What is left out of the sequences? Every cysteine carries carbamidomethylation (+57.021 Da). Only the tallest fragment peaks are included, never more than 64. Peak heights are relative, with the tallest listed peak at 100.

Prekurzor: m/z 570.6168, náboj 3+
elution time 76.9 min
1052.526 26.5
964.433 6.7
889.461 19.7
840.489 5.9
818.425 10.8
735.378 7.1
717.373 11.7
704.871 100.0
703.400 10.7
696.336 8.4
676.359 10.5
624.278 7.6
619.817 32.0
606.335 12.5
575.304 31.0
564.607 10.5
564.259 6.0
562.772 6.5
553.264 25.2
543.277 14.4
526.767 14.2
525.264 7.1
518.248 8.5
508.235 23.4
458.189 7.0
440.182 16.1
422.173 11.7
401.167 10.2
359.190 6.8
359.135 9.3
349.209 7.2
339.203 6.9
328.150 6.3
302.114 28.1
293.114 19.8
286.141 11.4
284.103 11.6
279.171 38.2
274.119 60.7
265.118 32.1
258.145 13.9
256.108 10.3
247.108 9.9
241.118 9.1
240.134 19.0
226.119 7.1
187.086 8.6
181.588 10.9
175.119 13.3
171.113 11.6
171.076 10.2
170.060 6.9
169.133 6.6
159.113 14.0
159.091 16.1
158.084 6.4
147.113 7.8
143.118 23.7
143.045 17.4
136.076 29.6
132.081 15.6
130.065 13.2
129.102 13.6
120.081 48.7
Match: N(deam)WGLSVYADKPETTK
Estimated probability: 98%
Chemical formula: C77H116N18O26 | Precursor error: -1.3 ppm | Intensity explained: 50% | Cleavages seen: 10 of 14 | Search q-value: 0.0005 | Protein match: Alpha-1-acid glycoprotein 1 (ORM1, P02763) | Protein positions: 139-153 | Measured neutral mass: 1708.829 Da
Peaks accounted for: 147.113 [y1]; 349.209 [y3]; 575.304 [y5]; 703.400 [y6]; 818.425 [y7]; 889.461 [y8]; 1052.526 [y9]; 526.767 [y9++]; 619.817 [y11++]; 676.359 [y12++]; 704.871 [y13++]; 302.114 [b2]; 359.135 [b3]; 129.102 [y1-H2O]; 518.248 [y9-NH3++]; 284.103 [b2-H2O]; 274.119 [a2]; 143.118 [int(GL-CO)]; 171.113 [int(GL)]; 240.134 [int(GLS-H2O)]; 258.145 [int(GLS)]; 328.150 [int(PET)]; 136.076 [imm Y]; 159.091 [imm W]

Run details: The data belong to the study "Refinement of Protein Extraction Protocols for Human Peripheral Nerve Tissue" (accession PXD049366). Sample from Homo sapiens. Conditions of this sample: material: sural nerve tissue, fresh frozen; extract: 8 M urea, Bioruptor sonication. Protease used: trypsin. Precursors were fragmented using HCD; instrument: Orbitrap Eclipse.